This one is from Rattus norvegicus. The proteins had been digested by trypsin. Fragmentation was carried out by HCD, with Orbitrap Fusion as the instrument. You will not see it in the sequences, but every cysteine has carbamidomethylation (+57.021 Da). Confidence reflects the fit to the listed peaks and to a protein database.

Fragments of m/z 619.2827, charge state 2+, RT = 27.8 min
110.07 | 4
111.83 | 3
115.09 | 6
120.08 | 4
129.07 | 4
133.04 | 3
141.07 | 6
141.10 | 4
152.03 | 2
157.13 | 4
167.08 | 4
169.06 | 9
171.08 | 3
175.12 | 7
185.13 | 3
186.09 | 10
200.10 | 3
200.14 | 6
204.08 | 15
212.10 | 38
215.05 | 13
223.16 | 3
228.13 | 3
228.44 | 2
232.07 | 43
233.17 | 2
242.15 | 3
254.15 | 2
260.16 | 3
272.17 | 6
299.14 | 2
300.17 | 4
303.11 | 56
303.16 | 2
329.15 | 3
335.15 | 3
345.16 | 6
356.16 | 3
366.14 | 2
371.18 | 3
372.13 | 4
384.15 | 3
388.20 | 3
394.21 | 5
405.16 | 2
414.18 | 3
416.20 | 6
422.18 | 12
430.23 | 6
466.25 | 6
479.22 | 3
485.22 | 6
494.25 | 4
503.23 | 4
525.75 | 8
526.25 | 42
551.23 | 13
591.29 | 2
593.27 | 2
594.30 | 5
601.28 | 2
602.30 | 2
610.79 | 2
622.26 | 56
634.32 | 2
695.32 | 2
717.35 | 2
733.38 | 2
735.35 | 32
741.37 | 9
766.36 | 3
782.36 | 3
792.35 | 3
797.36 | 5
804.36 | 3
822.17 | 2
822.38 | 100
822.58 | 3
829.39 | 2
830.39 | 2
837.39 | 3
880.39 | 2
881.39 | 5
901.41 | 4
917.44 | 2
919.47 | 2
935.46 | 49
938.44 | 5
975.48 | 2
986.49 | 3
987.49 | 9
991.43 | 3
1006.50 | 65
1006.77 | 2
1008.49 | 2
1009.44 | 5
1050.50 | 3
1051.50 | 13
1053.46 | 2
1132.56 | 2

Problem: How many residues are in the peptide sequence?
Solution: Residue count: 11.

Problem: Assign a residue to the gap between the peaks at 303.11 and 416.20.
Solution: It works out to 113.09, which fits leucine or isoleucine (L/I) (residue mass 113.08).

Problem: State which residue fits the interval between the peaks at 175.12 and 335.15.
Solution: Measured gap 160.03 versus residue mass 160.03: a match to cysteine (C) with carbamidomethylation.

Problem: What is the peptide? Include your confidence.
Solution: ACALSIAESCR
Estimated confidence: 90%

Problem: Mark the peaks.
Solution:
133.04: C(cam) immonium
157.13: internal AL-CO
175.12: y1
185.13: internal AL
204.08: a2
232.07: b2
303.11: b3
335.15: y2
345.16: internal CAL
388.20: a4
405.16: y3-NH3
416.20: b4
422.18: y3
485.22: b5-H2O
503.23: b5
551.23: y4
622.26: y5
735.35: y6
804.36: y7-H2O
822.38: y7
917.44: y8-H2O
935.46: y8
1006.50: y9